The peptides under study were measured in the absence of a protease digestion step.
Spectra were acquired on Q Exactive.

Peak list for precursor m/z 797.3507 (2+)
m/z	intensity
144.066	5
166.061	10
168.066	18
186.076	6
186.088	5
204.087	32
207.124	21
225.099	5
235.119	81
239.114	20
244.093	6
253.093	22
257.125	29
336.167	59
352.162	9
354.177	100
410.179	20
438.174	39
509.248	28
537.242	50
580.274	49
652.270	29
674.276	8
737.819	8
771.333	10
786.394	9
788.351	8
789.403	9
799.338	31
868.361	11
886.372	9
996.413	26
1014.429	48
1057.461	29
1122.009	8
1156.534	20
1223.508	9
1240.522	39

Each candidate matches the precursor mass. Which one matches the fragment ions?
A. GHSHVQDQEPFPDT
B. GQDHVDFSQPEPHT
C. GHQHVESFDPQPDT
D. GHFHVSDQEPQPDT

Best fit: B
Matched b and y ion counts: 1 for A, 14 for B, 1 for C and 1 for D.

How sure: confident, 99%
Matched peaks: 257.125 = y2+ +HT, 354.177 = y3+ +P, 580.274 = y5+ +PE, 1057.461 = y9+, 1156.534 = y10+ +V, 186.088 = b2+ +GQ, 438.174 = b4+ +DH, 537.242 = b5+ +V, 652.270 = b6+ +D, 799.338 = b7+ +F, 886.372 = b8+ +S, 1014.429 = b9+ +Q, 1240.522 = b11+ +PE, 737.819 = b13++ +PH, 239.114 = y2-H2O+, 336.167 = y3-H2O+, 868.361 = b8-H2O+, 996.413 = b9-H2O+, 1223.508 = b11-NH3+, 410.179 = a4+, 509.248 = a5+, 788.351 = p-H2O++, 207.124 = internal PH-CO, 225.099 = internal DH-CO, 235.119 = internal PH, 244.093 = internal QD, 253.093 = internal DH, 352.162 = internal DHV